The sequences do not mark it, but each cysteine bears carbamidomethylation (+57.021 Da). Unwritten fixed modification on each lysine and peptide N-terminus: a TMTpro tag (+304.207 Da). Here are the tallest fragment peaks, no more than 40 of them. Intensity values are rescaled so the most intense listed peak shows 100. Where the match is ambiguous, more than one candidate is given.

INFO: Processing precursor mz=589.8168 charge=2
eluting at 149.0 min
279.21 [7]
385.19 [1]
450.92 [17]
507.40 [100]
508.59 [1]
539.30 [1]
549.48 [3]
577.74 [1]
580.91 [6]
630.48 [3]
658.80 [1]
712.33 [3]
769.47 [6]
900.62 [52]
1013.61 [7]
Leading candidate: LMYGMLF
Estimated confidence: very strong, 99%
Modifications: only the fixed ones | Chemical formula: C50[13C]7H88N8[15N]2O12S2 | Calculated monoisotopic mass: 1177.6200 Da | Share of listed intensity explained: 50% | Bond coverage: 5 of 6 | Source protein: Trafficking protein particle complex subunit 1 (Trappc1, Q5NCF2) | Position in protein: 37-43 | Observed mass: 1177.619 Da | Stretches of unproven order: L1-M2
Assignments: y2 = 279.21, b5++ = 450.92, b2 = 549.48, parent-H2O++ = 580.91, y5 = 630.48, b3 = 712.33, b4 = 769.47, b5 = 900.62, b6 = 1013.61

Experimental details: The analysed material came from Mus musculus. Conditions of this sample: material: retina; mixed conditions: nine mouse strains at 4, 12 and 18 months, both sexes, plus pooled carrier channel. Enzyme: trypsin. Mass spectrometer Orbitrap Eclipse, fragmentation CID. Low-resolution MS/MS; allow 0.5 m/z on fragment masses.